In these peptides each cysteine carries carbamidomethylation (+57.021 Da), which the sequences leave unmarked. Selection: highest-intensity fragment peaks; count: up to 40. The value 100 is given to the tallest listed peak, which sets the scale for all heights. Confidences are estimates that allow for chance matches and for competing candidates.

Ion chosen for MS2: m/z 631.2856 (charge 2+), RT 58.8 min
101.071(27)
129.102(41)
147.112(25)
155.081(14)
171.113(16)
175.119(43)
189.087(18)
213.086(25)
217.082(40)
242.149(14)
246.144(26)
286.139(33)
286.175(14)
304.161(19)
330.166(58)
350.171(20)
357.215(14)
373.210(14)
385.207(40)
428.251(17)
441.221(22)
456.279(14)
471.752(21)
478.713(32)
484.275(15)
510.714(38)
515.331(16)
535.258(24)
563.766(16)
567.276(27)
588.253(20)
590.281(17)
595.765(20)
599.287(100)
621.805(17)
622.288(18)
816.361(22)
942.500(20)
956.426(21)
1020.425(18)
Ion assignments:
175.119,y1
304.161,y2
441.221,y3
588.253,y4
816.361,y6
1020.425,y8
510.714,y8++
595.765,y10++
242.149,b3
956.426,y8-CH4SO
478.713,y8-CH4SO++
563.766,y10-CH4SO++
101.071,a2
599.287,parent-CH4SO++
Interpretation: AGLGM(+15.99)EVM(+15.99)HER (confidence 99%)
Mods: oxidation on M5 and oxidation on M8
Error: -1.9 ppm
Explained intensity: 41%
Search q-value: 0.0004

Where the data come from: Sample conditions: organism: Synechococcus; treatment: cyanophage infection. Peptides were generated by digestion with trypsin. Instrument = Q Exactive; fragmentation = HCD.